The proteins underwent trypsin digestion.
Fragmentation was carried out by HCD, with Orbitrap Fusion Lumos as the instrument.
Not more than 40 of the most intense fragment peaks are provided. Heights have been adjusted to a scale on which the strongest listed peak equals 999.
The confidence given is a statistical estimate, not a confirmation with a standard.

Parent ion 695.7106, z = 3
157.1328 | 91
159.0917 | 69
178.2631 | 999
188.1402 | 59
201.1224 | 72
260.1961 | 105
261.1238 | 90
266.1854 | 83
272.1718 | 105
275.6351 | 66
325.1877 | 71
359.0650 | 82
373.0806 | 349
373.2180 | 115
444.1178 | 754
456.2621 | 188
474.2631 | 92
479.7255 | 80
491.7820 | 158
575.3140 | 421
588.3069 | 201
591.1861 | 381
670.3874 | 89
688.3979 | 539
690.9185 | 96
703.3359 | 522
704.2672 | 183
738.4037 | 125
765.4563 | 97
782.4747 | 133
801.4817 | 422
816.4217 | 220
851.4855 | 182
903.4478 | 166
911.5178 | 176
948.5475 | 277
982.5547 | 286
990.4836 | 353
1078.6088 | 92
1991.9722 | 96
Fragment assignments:
588.3069  y6
703.3359  y7
816.4217  y8
903.4478  y9
990.4836  y10
782.4747  b7
911.5178  b8
456.2621  b8^2
982.5547  b9
491.7820  b9^2
765.4563  b7-NH3
1078.6088  b10-NH3
157.1328  a2
Candidates: {"AIEK[Carbamidomethyl]LAVEALSSLDGDLAGR": 0.30}
Measured neutral mass: 2084.110 Da